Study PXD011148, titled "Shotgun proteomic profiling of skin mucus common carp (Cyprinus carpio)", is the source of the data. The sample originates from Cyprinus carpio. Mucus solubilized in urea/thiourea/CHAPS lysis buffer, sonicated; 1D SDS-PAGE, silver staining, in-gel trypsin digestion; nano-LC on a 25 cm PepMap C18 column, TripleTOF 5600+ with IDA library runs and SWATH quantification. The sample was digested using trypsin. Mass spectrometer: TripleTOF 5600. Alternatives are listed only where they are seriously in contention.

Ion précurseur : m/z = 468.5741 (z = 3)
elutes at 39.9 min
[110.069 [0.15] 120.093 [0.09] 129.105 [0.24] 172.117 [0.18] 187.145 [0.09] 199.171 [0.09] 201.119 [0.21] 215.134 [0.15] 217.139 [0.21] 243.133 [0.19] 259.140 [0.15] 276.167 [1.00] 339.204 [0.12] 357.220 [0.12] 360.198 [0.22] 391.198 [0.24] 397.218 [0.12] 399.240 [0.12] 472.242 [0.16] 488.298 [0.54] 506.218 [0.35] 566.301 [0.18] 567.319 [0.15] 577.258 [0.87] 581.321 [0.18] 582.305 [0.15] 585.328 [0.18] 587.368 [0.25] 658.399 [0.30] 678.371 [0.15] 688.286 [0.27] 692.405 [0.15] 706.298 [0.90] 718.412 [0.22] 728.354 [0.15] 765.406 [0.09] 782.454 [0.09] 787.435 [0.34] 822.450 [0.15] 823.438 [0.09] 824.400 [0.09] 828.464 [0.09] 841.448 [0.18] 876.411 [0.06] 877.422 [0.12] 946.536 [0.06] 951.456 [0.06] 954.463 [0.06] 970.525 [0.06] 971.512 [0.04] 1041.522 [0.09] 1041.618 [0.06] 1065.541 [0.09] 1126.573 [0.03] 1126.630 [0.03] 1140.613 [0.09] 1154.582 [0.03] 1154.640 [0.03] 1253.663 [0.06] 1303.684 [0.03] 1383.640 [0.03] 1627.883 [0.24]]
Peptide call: ILDSVGIEADDTR
Match confidence: secure, 99%
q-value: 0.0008 | Neutral mass: 1402.700 Da
Peak annotations: y2-NH3 (259.140), y2 (276.167), y3 (391.198), y4 (506.218), b6-H2O (567.319), y5 (577.258), b6 (585.328), y6-H2O (688.286), y6 (706.298), y8 (876.411)